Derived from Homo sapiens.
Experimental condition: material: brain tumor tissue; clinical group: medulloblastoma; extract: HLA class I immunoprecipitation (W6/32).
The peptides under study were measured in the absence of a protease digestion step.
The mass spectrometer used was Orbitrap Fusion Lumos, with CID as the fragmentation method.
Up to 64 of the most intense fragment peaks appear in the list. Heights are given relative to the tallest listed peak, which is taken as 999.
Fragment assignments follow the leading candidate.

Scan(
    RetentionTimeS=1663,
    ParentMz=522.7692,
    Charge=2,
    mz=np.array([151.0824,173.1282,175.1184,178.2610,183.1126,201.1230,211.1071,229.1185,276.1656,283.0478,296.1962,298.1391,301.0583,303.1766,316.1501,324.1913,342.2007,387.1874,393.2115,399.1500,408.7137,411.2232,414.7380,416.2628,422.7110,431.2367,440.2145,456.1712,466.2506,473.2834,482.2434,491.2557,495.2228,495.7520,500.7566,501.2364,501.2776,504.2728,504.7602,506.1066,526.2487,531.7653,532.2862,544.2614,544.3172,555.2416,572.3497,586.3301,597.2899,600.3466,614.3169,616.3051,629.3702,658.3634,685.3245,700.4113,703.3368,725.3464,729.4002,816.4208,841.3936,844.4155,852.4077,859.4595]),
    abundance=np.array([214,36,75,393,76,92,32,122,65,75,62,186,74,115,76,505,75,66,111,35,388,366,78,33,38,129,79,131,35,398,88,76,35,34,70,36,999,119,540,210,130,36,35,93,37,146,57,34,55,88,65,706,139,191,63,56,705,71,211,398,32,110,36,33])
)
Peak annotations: 175.1184 = y1 | 276.1656 = y2 | 501.2776 = y4 | 616.3051 = y5 | 703.3368 = y6 | 816.4208 = y7 | 408.7137 = y7^2+ | 229.1185 = b2 | 342.2007 = b3 | 544.2614 = b5 | 685.3245 = y6-H2O | 211.1071 = b2-H2O | 324.1913 = b3-H2O | 411.2232 = b4-H2O | 526.2487 = b5-H2O | 852.4077 = b8-H2O | 201.1230 = a2 | 298.1391 = LSD-H2O internal | 316.1501 = LSD internal
Sequence: EVLSDPQTR
Match probability: 99%
Could also be: none
Modifications: none | Formula: C43H73N13O17 | Error: -0.9 ppm | Source protein: DnaJ homolog subfamily C member 11 (DNAJC11, Q9NVH1) | Protein positions: 67-75 | Neutral mass: 1043.524 Da | Order not fixed by the main ion series: E1-V2, P6-Q7